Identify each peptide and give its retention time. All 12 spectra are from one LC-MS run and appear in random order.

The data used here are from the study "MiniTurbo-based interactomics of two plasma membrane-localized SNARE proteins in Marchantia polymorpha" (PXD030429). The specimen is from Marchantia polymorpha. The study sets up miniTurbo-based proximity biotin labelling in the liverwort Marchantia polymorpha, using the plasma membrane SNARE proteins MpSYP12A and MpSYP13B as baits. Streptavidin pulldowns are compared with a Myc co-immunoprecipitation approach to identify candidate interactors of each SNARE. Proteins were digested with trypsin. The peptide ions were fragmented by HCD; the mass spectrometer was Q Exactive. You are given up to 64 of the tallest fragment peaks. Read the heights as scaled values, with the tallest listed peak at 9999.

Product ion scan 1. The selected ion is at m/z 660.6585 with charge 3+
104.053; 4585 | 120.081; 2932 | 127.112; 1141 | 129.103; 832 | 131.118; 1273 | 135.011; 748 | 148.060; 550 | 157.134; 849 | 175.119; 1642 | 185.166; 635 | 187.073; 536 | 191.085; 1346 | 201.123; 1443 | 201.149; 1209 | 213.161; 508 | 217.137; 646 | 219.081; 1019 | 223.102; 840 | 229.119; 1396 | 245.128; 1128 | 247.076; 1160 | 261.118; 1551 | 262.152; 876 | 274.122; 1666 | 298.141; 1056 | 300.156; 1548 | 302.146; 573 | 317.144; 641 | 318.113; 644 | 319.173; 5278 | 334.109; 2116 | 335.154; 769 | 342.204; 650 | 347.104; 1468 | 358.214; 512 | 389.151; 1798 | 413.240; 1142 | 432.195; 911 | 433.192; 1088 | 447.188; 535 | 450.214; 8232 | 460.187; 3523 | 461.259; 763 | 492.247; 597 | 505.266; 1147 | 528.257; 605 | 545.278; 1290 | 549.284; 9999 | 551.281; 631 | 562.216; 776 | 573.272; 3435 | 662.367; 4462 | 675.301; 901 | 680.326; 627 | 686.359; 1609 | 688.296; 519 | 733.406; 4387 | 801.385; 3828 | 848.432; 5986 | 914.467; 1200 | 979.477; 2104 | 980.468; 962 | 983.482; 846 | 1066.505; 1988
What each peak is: 175.119 [y1 +R], 262.152 [y2 +S], 319.173 [y3 +G], 450.214 [y4 +M], 549.284 [y5 +V], 662.367 [y6 +L], 733.406 [y7 +A], 848.432 [y8 +D], 979.477 [y9 +M], 1066.505 [y10 +S], 274.122 [b2 +LC[+57.0215]], 389.151 [b3 +D], 460.187 [b4 +A], 573.272 [b5 +I], 686.359 [b6 +L], 801.385 [b7 +D], 914.467 [b8 +L], 245.128 [y2-NH3], 302.146 [y3-NH3], 433.192 [y4-NH3], 983.482 [b9-H2O], 432.195 [a4], 545.278 [a5], 185.166 [internal-LV-CO], 187.073 [internal-DA], 191.085 [internal-SM-CO], 201.123 [internal-LS], 213.161 [internal-LV], 219.081 [internal-SM], 229.119 [internal-LD], 247.076 [internal-MD], 300.156 [internal-DAI], 318.113 [internal-MDA], 334.109 [internal-SMD], 342.204 [internal-ILD], 347.104 [internal-C[+57.0215]DA], 413.240 [internal-DAIL], 104.053 [imm(M)]
Ranked matches:
1. LC[+57.0215]DAILDLSMDALVMGSR - almost certain
Retention time: 97.6 min

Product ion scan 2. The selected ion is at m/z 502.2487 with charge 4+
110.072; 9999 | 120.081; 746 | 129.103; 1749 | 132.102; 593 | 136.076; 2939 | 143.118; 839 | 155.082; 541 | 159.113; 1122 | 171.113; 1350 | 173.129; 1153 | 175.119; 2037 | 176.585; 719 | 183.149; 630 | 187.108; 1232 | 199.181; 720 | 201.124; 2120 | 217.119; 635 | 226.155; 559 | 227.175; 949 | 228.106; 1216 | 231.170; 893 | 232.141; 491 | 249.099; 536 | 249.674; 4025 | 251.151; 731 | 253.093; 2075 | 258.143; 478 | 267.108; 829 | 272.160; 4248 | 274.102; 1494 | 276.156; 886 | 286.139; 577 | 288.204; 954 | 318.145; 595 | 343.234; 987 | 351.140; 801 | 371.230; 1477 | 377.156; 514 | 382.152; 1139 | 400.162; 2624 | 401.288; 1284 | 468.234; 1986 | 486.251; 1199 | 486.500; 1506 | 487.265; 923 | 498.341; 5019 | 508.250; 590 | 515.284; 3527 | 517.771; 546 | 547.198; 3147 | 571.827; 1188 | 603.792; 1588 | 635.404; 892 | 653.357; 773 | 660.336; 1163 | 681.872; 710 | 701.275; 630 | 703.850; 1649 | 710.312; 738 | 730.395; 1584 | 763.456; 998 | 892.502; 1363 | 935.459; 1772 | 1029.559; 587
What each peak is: 175.119 [y1 +R], 288.204 [y2 +L], 401.288 [y3 +L], 498.341 [y4 +P], 249.674 [y4 2+], 635.404 [y5 +H], 763.456 [y6 +Q], 892.502 [y7 +E], 1029.559 [y8 +H], 515.284 [y8 2+], 571.827 [y9 2+ +L], 653.357 [y10 2+ +Y], 681.872 [y11 2+ +G], 730.395 [y12 2+ +P], 487.265 [y12 3+], 253.093 [b2 +HD], 400.162 [b3 +F], 547.198 [b4 +M[+15.9949]], 274.102 [b4 2+], 701.275 [b6 +PG], 351.140 [b6 2+], 382.152 [b3-H2O], 486.251 [precursor-CH4SO 4+], 155.082 [internal-PG], 199.181 [internal-LL-CO], 227.175 [internal-LL], 249.099 [internal-HE-H2O], 251.151 [internal-LH], 267.108 [internal-HE], 318.145 [internal-PGY], 508.250 [internal-LHEQ], 110.072 [imm(H)], 120.081 [imm(F)], 136.076 [imm(Y)], 486.500 [precursor-CH4SO 4+ M+1]
Ranked matches:
1. HDFM[+15.9949]PGYLHEQHPLLR - almost certain
Retention time: 56.7 min

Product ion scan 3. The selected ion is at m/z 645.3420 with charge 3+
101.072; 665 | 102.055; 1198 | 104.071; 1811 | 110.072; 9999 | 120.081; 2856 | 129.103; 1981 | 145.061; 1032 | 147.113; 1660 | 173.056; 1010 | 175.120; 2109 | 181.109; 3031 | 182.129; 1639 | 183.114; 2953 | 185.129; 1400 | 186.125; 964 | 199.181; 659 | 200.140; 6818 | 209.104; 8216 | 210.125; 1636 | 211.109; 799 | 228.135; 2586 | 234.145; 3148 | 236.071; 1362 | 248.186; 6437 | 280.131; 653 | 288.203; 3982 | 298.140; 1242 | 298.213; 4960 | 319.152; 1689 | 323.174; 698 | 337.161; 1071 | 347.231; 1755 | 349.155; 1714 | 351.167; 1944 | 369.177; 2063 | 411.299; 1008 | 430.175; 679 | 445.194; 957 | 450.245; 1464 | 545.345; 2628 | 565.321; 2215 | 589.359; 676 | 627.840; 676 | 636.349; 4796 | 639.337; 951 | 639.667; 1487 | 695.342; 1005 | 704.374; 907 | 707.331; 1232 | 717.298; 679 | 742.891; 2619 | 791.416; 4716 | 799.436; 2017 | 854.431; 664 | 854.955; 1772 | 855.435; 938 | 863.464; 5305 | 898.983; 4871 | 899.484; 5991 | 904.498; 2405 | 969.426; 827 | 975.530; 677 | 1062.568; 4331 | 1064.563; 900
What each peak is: 175.120 [y1 +R], 288.203 [y2 +L], 545.345 [y4 +KE], 565.321 [y9 2+], 742.891 [y12 2+ +PEE], 799.436 [y13 2+ +L], 863.464 [y14 2+ +Q], 898.983 [y15 2+ +A], 209.104 [b2 +HA], 337.161 [b3 +Q], 450.245 [b4 +L], 695.342 [b12 2+], 854.955 [y14-NH3 2+], 319.152 [b3-H2O], 181.109 [a2], 639.337 [precursor-H2O 3+], 639.667 [precursor-NH3 3+], 101.072 [imm(Q)], 102.055 [imm(E)], 110.072 [imm(H)], 899.484 [y15 2+ M+1]
Ranked matches:
1. HAQLPEEARELDKELR - almost certain
Likely co-fragmented peptide: QVSALSDEIISK, 2+, precursor 645.35. Ions: 147.113 [y1], 228.135 [b2], 234.145 [y2], 347.231 [y3], 589.359 [y5], 791.416 [y7], 904.498 [y8], 1062.568 [y10]
Retention time: 59.7 min

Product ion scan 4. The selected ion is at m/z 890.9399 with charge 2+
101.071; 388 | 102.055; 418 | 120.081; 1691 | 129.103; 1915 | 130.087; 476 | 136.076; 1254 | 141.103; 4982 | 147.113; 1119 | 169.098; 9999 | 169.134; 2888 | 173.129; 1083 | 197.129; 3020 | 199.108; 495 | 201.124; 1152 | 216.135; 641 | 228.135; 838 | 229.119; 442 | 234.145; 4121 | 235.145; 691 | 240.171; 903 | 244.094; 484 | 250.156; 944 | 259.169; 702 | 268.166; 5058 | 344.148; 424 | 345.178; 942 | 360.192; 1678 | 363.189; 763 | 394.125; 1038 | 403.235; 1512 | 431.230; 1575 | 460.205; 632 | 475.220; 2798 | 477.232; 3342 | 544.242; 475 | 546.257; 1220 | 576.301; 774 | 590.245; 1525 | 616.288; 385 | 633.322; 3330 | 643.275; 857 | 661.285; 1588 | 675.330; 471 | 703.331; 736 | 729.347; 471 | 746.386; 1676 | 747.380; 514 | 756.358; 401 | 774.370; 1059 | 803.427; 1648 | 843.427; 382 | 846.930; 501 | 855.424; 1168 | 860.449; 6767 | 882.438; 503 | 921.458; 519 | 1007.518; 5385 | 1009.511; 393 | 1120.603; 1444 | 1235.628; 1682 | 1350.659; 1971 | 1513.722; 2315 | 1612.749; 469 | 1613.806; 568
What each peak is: 147.113 [y1 +K], 234.145 [y2 +S], 363.189 [y3 +E], 477.232 [y4 +N], 576.301 [y5 +V], 633.322 [y6 +G], 803.427 [y8 +GL], 860.449 [y9 +G], 1007.518 [y10 +F], 1120.603 [y11 +L], 1235.628 [y12 +D], 1350.659 [y13 +D], 1513.722 [y14 +Y], 855.424 [y16 2+ +PV], 169.098 [b2 +AP], 268.166 [b3 +V], 431.230 [b4 +Y], 546.257 [b5 +D], 661.285 [b6 +D], 774.370 [b7 +L], 129.103 [y1-H2O], 130.087 [y1-NH3], 216.135 [y2-H2O], 345.178 [y3-H2O], 460.205 [y4-NH3], 843.427 [y9-NH3], 250.156 [b3-H2O], 643.275 [b6-H2O], 756.358 [b7-H2O], 141.103 [a2], 240.171 [a3], 403.235 [a4], 882.438 [precursor-NH3 2+], 169.134 [internal-PV-CO], 197.129 [internal-PV], 201.124 [internal-DL-CO], 228.135 [internal-GGL], 229.119 [internal-DL], 244.094 [internal-NE], 344.148 [internal-DDL], 360.192 [internal-PVY], 394.125 [internal-YDD], 475.220 [internal-PVYD], 590.245 [internal-PVYDD], 703.331 [internal-PVYDDL], 102.055 [imm(E)], 120.081 [imm(F)], 136.076 [imm(Y)]
Ranked matches:
1. APVYDDLFGGLGVNESK - almost certain
Retention time: 85.1 min

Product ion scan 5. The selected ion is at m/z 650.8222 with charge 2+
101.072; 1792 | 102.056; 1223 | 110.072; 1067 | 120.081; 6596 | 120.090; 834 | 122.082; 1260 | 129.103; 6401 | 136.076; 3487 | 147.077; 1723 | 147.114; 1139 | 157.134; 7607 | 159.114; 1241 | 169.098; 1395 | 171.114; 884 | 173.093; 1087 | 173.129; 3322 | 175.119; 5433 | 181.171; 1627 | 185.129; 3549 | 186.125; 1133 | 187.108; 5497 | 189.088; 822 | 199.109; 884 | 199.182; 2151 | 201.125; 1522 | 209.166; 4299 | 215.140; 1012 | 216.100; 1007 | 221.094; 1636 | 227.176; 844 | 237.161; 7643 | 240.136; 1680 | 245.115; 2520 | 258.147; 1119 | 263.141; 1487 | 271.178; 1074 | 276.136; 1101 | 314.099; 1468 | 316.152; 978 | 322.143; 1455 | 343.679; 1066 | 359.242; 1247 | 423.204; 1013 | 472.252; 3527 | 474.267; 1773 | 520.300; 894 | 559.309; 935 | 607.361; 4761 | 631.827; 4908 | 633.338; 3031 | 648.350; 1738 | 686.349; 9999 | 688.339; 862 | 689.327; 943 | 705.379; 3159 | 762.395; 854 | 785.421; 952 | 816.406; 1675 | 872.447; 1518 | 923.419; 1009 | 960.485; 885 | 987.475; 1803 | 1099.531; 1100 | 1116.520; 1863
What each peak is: 175.119 [y1 +R], 359.242 [y3 +AI], 474.267 [y4 +D], 686.349 [y6 +PD], 343.679 [y6 2+], 785.421 [y7 +V], 872.447 [y8 +S], 987.475 [y9 +D], 1116.520 [y10 +E], 185.129 [b2 +AI], 271.178 [y2-NH3], 157.134 [a2], 102.056 [imm(E)]
Ranked matches:
1. AIEDSVPDDAIR - almost certain
Retention time: 52.9 min

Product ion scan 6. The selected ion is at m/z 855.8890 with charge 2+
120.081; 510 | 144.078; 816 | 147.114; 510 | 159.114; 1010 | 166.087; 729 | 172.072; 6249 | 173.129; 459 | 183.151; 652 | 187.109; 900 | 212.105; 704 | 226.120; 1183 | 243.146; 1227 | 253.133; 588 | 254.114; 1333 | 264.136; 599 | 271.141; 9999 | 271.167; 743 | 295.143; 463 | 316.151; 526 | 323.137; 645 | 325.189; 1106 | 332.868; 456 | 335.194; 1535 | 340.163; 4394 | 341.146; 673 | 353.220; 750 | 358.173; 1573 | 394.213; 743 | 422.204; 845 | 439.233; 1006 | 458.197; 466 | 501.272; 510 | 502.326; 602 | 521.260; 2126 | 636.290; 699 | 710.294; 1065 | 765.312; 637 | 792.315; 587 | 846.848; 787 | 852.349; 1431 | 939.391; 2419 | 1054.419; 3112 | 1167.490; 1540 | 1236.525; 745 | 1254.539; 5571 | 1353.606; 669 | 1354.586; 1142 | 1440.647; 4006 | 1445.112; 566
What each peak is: 147.114 [y1 +K], 335.194 [y3 +TS], 521.260 [y5 +GE], 636.290 [y6 +D], 852.349 [y8 +SE], 939.391 [y9 +S], 1054.419 [y10 +D], 1167.490 [y11 +L], 1254.539 [y12 +S], 1353.606 [y13 +V], 1440.647 [y14 +S], 172.072 [b2 +NG], 271.141 [b3 +V], 358.173 [b4 +S], 1236.525 [y12-H2O], 253.133 [b3-H2O], 254.114 [b3-NH3], 340.163 [b4-H2O], 341.146 [b4-NH3], 439.233 [b5-H2O], 144.078 [a2], 243.146 [a3], 159.114 [internal-VS-CO], 187.109 [internal-VS], 316.151 [internal-SLD]
Ranked matches:
1. NGVSVSLDSSEDGETSK - almost certain
Retention time: 44.3 min

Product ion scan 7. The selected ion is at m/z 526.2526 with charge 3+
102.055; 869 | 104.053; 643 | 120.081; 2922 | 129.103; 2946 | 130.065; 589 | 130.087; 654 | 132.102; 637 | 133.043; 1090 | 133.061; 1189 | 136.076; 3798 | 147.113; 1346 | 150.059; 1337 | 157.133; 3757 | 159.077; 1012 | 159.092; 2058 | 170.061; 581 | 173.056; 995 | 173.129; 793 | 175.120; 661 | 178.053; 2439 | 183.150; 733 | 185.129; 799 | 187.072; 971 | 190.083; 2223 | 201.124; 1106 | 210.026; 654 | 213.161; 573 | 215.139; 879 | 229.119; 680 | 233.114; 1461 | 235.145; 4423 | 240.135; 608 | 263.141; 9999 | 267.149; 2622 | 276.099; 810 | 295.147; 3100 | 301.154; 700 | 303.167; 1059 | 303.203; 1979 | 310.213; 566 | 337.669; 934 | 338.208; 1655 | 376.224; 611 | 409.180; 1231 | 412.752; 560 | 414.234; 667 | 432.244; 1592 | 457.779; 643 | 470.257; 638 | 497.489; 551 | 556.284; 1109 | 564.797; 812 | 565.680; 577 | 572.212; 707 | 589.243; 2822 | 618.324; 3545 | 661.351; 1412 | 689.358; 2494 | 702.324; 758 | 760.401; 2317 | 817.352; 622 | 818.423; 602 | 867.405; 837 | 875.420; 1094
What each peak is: 147.113 [y1 +K], 303.203 [y3 +GV], 432.244 [y4 +E], 618.324 [y5 +W], 689.358 [y6 +A], 760.401 [y7 +A], 875.420 [y8 +D], 589.243 [b5], 702.324 [b6 +I], 817.352 [b7 +D], 409.180 [b7 2+], 129.103 [y1-H2O], 130.087 [y1-NH3], 414.234 [y4-H2O], 301.154 [y5-NH3 2+], 572.212 [b5-NH3], 133.043 [a1], 102.055 [imm(E)], 159.092 [imm(W)]
Ranked matches:
1. C[+57.0215]NKADIDAAWEGVK - almost certain
Retention time: 54.3 min

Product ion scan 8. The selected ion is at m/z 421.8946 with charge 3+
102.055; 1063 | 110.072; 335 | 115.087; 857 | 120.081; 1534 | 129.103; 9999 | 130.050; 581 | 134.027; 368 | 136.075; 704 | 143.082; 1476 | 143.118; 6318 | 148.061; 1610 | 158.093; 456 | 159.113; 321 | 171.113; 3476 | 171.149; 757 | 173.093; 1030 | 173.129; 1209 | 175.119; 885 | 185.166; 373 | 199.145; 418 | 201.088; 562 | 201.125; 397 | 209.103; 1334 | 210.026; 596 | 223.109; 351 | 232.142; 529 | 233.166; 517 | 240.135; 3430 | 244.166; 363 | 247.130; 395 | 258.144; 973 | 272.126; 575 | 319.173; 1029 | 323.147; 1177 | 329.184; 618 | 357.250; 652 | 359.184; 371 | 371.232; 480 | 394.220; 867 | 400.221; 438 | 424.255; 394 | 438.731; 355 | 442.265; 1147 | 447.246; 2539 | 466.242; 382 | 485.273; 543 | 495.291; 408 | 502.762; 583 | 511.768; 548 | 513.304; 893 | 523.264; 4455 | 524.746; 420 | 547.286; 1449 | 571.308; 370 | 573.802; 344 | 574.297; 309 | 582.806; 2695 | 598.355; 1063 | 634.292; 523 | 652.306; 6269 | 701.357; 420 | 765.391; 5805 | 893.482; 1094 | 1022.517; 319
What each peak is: 175.119 [y1 +R], 232.142 [y2 +G], 319.173 [y3 +S], 466.242 [y4 +F], 523.264 [y5 +G], 652.306 [y6 +E], 765.391 [y7 +I], 893.482 [y8 +K], 447.246 [y8 2+], 511.768 [y9 2+ +E], 547.286 [y10 2+ +A], 582.806 [y11 2+ +A], 171.113 [b2 +VA], 158.093 [y1-NH3], 634.292 [y6-H2O], 438.731 [y8-NH3 2+], 502.762 [y9-H2O 2+], 573.802 [y11-H2O 2+], 574.297 [y11-NH3 2+], 143.118 [a2], 115.087 [internal-AA-CO], 143.082 [internal-AA], 173.093 [internal-AE-CO], 201.088 [internal-AE], 240.135 [internal-EK-H2O], 258.144 [internal-EK], 272.126 [internal-AAE], 329.184 [internal-AEK], 371.232 [internal-EKI], 400.221 [internal-AAEK], 442.265 [internal-AEKI], 102.055 [imm(E)], 120.081 [imm(F)]
Ranked matches:
1. VAAEKIEGFSGR - almost certain
Retention time: 39.6 min

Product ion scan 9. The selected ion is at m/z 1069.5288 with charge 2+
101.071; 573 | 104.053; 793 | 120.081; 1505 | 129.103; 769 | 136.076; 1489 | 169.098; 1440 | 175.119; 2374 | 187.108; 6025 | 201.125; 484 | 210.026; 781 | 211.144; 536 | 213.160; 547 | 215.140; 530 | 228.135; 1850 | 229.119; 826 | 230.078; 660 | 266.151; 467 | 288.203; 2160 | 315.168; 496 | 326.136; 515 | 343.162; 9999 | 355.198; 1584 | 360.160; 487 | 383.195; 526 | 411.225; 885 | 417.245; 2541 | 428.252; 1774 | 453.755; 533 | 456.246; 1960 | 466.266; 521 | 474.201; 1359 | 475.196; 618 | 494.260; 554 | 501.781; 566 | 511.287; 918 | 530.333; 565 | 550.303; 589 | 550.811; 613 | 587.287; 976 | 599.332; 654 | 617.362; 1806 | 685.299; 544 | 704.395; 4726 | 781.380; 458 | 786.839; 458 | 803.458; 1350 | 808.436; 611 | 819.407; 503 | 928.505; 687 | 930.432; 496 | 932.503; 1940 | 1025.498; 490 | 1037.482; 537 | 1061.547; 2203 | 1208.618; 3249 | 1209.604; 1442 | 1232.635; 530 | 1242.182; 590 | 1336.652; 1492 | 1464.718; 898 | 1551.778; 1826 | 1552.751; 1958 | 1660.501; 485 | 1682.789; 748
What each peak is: 175.119 [y1 +R], 288.203 [y2 +I], 417.245 [y3 +E], 530.333 [y4 +I], 617.362 [y5 +S], 704.395 [y6 +S], 803.458 [y7 +V], 932.503 [y8 +E], 1061.547 [y9 +E], 1208.618 [y10 +F], 1464.718 [y12 +QQ], 1551.778 [y13 +S], 1682.789 [y14 +M], 228.135 [b2 +LN], 343.162 [b3 +D], 456.246 [b4 +L], 587.287 [b5 +M], 930.432 [b8 +SQQ], 326.136 [b3-NH3], 315.168 [a3], 428.252 [a4], 169.098 [internal-VS-H2O], 187.108 [internal-VS], 201.125 [internal-SI], 229.119 [internal-DL], 230.078 [internal-ND], 360.160 [internal-DLM], 474.201 [internal-NDLM], 475.196 [internal-MSQQ], 101.071 [imm(Q)], 104.053 [imm(M)], 120.081 [imm(F)]
Ranked matches:
1. LNDLMSQQFEEVSSIEIR - almost certain
Retention time: 87.0 min

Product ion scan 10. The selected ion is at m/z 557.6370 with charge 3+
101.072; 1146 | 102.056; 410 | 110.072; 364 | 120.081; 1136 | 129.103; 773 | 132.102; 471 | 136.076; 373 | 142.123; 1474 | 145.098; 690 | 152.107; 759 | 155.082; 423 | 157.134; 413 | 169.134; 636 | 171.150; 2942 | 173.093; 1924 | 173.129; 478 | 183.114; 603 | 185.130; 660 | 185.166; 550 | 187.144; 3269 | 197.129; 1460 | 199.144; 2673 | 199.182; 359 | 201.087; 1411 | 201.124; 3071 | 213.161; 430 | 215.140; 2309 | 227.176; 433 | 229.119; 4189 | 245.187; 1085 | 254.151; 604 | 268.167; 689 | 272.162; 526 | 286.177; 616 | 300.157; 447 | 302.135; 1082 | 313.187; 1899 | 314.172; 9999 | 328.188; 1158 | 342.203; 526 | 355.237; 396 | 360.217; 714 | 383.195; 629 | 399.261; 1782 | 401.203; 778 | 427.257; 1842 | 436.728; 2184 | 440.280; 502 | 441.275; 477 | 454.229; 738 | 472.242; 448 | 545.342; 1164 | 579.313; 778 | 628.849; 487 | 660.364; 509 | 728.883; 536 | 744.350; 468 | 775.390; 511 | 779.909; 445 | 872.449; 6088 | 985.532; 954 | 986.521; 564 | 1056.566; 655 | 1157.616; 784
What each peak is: 545.342 [y4], 660.364 [y5 +D], 775.390 [y6 +D], 872.449 [y7 +P], 436.728 [y7 2+], 985.532 [y8 +L], 1056.566 [y9 +A], 1157.616 [y10 +T], 579.313 [y10 2+], 628.849 [y11 2+ +V], 728.883 [y13 2+ +AE], 215.140 [b2 +LT], 286.177 [b3 +A], 129.103 [y1-H2O], 197.129 [b2-H2O], 268.167 [b3-H2O], 187.144 [a2], 254.151 [internal-VTA-H2O], 272.162 [internal-VTA], 300.157 [internal-AEV], 302.135 [internal-TAE], 401.203 [internal-TAEV], 102.056 [imm(E)]
Ranked matches:
1. LTAEVTALPDDLREK - almost certain
Retention time: 67.8 min

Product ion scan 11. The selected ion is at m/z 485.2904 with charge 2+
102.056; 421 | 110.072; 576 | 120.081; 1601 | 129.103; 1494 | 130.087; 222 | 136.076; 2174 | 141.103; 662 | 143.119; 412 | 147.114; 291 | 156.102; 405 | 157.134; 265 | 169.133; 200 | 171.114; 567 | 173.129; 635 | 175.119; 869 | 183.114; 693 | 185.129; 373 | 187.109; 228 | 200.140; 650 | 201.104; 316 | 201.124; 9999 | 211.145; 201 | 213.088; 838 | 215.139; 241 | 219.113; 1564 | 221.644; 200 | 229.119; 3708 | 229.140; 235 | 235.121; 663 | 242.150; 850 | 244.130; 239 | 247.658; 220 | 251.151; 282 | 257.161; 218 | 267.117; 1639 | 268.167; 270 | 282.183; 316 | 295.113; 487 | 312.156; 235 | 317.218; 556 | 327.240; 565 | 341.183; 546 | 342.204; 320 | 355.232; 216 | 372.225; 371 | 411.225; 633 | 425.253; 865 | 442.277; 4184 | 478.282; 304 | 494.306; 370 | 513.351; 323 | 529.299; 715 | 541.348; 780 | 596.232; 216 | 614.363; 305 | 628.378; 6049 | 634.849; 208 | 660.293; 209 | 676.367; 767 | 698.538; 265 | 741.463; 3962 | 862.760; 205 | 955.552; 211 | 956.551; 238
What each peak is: 175.119 [y1 +R], 442.277 [y4 +PAV], 221.644 [y4 2+], 541.348 [y5 +V], 628.378 [y6 +S], 741.463 [y7 +I], 229.119 [b2 +DI], 342.204 [b3 +I], 257.161 [y2-NH3], 425.253 [y4-NH3], 411.225 [b4-H2O], 201.124 [a2], 143.119 [internal-AV-CO], 171.114 [internal-AV], 187.109 [internal-SV], 268.167 [internal-VPA]
Ranked matches:
1. DIISVPAVR - almost certain
Retention time: 67.5 min

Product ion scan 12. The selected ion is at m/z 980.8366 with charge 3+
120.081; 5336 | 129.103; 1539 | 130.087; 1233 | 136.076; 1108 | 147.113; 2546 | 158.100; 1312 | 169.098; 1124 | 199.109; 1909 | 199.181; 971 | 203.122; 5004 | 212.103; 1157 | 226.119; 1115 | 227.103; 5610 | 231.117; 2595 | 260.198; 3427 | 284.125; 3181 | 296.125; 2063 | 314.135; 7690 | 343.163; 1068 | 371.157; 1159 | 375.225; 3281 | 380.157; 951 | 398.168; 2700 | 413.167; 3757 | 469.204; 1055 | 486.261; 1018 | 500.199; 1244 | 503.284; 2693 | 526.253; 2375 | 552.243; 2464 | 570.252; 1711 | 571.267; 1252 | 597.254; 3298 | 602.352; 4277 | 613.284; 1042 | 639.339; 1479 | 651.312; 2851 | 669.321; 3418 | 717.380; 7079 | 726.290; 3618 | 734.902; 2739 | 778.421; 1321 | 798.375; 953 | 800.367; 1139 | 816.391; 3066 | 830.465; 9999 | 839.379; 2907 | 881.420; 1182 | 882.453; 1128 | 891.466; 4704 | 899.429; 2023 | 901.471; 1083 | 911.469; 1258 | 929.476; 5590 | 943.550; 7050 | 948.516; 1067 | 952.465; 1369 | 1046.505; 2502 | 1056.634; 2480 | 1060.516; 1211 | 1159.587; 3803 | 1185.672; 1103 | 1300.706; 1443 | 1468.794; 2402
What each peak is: 147.113 [y1 +K], 260.198 [y2 +L], 375.225 [y3 +D], 503.284 [y4 +Q], 602.352 [y5 +V], 717.380 [y6 +D], 830.465 [y7 +I], 943.550 [y8 +I], 1056.634 [y9 +L], 1185.672 [y10 +E], 1300.706 [y11 +D], 1468.794 [y13 +PA], 734.902 [y13 2+], 778.421 [y14 2+ +S], 891.466 [y16 2+ +PE], 231.117 [b2 +MV], 800.367 [b9], 899.429 [b10 +V], 1046.505 [b11 +F], 1159.587 [b12 +L], 129.103 [y1-H2O], 130.087 [y1-NH3], 486.261 [y4-NH3], 882.453 [y16-H2O 2+], 881.420 [b10-H2O], 203.122 [a2], 169.098 [internal-PA], 199.109 [internal-PE-CO], 226.119 [internal-PGA], 227.103 [internal-PE], 284.125 [internal-PAD], 296.125 [internal-PES-H2O], 314.135 [internal-PES], 343.163 [internal-DVQ], 371.157 [internal-SPAD], 398.168 [internal-PGAGD], 413.167 [internal-PADE], 469.204 [internal-PGAGDA], 526.253 [internal-PADEL], 597.254 [internal-PESPAD], 639.339 [internal-PADELI], 120.081 [imm(F)]
Ranked matches:
1. MVPGAGDATVFLPESPADELIIDVQDLK - almost certain
Retention time: 98.1 min